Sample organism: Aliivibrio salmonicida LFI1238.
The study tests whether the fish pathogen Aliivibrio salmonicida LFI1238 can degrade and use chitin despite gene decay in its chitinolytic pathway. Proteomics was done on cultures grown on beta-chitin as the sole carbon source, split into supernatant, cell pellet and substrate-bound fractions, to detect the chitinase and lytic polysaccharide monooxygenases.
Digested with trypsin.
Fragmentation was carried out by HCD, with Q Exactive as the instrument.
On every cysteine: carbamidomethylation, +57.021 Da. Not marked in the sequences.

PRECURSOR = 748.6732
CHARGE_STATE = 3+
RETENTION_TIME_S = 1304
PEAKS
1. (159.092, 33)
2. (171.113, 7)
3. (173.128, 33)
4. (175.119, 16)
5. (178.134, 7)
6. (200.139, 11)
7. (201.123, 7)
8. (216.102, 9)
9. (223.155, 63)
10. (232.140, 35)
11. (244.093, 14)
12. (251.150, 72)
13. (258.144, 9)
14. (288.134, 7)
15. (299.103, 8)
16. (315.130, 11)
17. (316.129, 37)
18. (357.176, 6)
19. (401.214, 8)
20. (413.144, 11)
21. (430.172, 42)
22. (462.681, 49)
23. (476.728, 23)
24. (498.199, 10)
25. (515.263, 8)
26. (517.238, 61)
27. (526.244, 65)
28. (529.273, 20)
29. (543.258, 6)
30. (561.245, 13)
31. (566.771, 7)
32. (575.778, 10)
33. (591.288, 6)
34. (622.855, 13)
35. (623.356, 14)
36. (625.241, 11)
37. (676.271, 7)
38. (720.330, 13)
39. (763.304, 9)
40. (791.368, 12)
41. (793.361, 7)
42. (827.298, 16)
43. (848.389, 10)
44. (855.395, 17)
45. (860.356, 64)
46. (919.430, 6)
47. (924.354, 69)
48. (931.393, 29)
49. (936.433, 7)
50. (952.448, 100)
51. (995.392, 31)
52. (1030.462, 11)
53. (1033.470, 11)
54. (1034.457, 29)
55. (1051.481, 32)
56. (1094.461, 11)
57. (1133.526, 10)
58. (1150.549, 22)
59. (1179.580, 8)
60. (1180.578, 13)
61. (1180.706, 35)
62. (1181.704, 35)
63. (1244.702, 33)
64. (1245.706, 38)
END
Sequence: QALSHAEAGADVVAPSDM[Oxidation]MDGR (toss-up); else QALSHAEAGADVVAPSDMM[Oxidation]DGR (toss-up)
From protein: Delta-aminolevulinic acid dehydratase (hemB, B6EHB2)
Residues: 159-180
Neutral mass: 2242.998 Da
Matched peaks (top candidate):
y1 +R	175.119
y2 +G	232.140
y5 +M[Oxidation]MD	625.241
y7 +SD	827.298
y8 +P	924.354
y8^2	462.681
y9 +A	995.392
y9^2	498.199
y10 +V	1094.461
b11	1051.481
b11^2	526.244
b12 +V	1150.549
b12^2	575.778
y5-CH4SO	561.245
y6-CH4SO	676.271
y7-CH4SO	763.304
y8-CH4SO	860.356
y9-CH4SO	931.393
y10-CH4SO	1030.462
b6-NH3	591.288
b7-NH3	720.330
b8-NH3	791.368
b9-NH3	848.389
b10-NH3	919.430
b11-H2O	1033.470
b11-NH3	1034.457
b11-H2O^2	517.238
b12-NH3	1133.526
b12-H2O^2	566.771
int. GAD	244.093
int. AGAD	315.130
Apparently also in the isolation window: WENLPPNDQPER, charge 2, m/z 747.85; its peaks: b2 316.129, y3 401.214, b3 430.172, y4 529.273, b4 543.258, y7 855.395, y8 952.448, y10 1179.580